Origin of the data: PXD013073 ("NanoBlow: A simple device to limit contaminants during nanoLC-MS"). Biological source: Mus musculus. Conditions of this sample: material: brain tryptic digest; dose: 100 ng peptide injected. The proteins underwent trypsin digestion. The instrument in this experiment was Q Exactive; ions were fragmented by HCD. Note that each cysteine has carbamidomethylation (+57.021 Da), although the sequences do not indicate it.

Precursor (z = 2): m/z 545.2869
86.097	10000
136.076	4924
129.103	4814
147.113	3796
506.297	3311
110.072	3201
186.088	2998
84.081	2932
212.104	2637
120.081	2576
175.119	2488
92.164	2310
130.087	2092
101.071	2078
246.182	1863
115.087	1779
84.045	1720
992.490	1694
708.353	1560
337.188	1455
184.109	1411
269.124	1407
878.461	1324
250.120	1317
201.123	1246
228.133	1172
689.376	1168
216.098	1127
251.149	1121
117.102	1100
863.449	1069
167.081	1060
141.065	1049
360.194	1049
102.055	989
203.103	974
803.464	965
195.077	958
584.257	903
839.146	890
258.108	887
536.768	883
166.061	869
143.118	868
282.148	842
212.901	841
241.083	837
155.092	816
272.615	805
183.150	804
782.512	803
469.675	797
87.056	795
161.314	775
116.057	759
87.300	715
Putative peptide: PNGLSDPYVK
Conf.: secure, 99%
Runners-up: -
PTMs: none | Elemental formula: C49H76N12O16 | Theoretical neutral mass: 1088.5502 Da | Matched intensity: 52% | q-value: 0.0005 | Specificity: one end was not made by the enzyme | Residues whose order the peaks leave open: S5-D6, P7-Y8
Peak assignments:
86.097	10000 (imm. L/I)
136.076	4924 (imm. Y)
129.103	4814 (y(1)-H2O)
147.113	3796 (y(1))
506.297	3311 (y(4))
110.072	3201 (unknown)
186.088	2998 (unknown)
84.081	2932 (imm. K-NH3)
212.104	2637 (b(2))
120.081	2576 (unknown)
175.119	2488 (unknown)
92.164	2310 (unknown)
130.087	2092 (y(1)-NH3)
101.071	2078 (unknown)
246.182	1863 (y(2))
115.087	1779 (unknown)
84.045	1720 (unknown)
992.490	1694 (y(9))
708.353	1560 (y(6))
337.188	1455 (unknown)
184.109	1411 (a(2))
269.124	1407 (b(3))
878.461	1324 (y(8))
250.120	1317 (unknown)
201.123	1246 (LS internal)
228.133	1172 (unknown)
689.376	1168 (unknown)
216.098	1127 (unknown)
251.149	1121 (unknown)
117.102	1100 (unknown)
863.449	1069 (unknown)
167.081	1060 (unknown)
141.065	1049 (unknown)
360.194	1049 (PYV internal)
102.055	989 (unknown)
203.103	974 (unknown)
803.464	965 (unknown)
195.077	958 (b(2)-NH3)
584.257	903 (b(6))
839.146	890 (unknown)
258.108	887 (unknown)
536.768	883 (precursor-NH3^2)
166.061	869 (unknown)
143.118	868 (unknown)
282.148	842 (unknown)
212.901	841 (unknown)
241.083	837 (unknown)
155.092	816 (unknown)
272.615	805 (unknown)
183.150	804 (unknown)
782.512	803 (unknown)
469.675	797 (unknown)
87.056	795 (imm. N)
161.314	775 (unknown)
116.057	759 (unknown)
87.300	715 (unknown)